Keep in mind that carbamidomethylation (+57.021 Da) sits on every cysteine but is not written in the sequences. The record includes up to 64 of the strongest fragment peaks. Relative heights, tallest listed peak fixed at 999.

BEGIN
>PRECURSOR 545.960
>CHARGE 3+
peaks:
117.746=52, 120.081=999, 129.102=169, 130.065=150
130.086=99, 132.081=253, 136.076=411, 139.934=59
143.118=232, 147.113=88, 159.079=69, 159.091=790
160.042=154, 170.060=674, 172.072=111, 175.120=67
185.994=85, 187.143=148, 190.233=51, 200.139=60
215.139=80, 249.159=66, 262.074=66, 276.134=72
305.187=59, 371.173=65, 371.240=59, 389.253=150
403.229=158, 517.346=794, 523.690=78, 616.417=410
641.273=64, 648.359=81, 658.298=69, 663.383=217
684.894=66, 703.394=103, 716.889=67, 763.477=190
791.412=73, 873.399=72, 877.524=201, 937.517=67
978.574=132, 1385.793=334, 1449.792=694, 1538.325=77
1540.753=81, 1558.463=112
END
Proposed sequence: WPGGM[+15.9949]LTNFVTIRK
Est. probability: 0.98
Molecular formula: C75H118N20O19S
Monoisotopic mass: 1634.8603 Da
Share of listed intensity explained: 58%
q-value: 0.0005
Protein: Small ribosomal subunit protein uS2 (rpsB, A5FJG9)
Position in protein: 97-110
Neutral mass: 1634.858 Da
Residues whose order the peaks leave open: P2-G3, G4-L6, T11-R13
Matched peaks:
* 120.08 = immonium F
* 129.10 = y1-H2O
* 130.09 = y1-NH3
* 147.11 = y1
* 159.09 = immonium W
* 187.14 = int. LT-CO
* 200.14 = y3-NH3^2
* 215.14 = int. LT
* 371.24 = int. TIR
* 517.35 = y4
* 616.42 = y5
* 648.36 = y11^2
* 658.30 = b6
* 716.89 = y13-NH3^2
* 763.48 = y6
* 873.40 = b8
* 877.52 = y7
* 978.57 = y8
* 1385.79 = y13-CH4SO
* 1449.79 = y13

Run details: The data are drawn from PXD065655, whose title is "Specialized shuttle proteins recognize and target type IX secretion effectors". Organism(s): Flavobacterium johnsoniae. The sample: strain: CJ1827 (streptomycin-resistant derivative of ATCC 17061); material: cell lysate; medium: Casitone Yeast Extract (CYE); extract: anti-GFP co-immunoprecipitation after DSSO cross-linking. Digested with trypsin. The spectra were recorded on Q Exactive Plus. These are deconvoluted peaks, so an ion of higher charge, the precursor included, can appear at its 1+ m/z.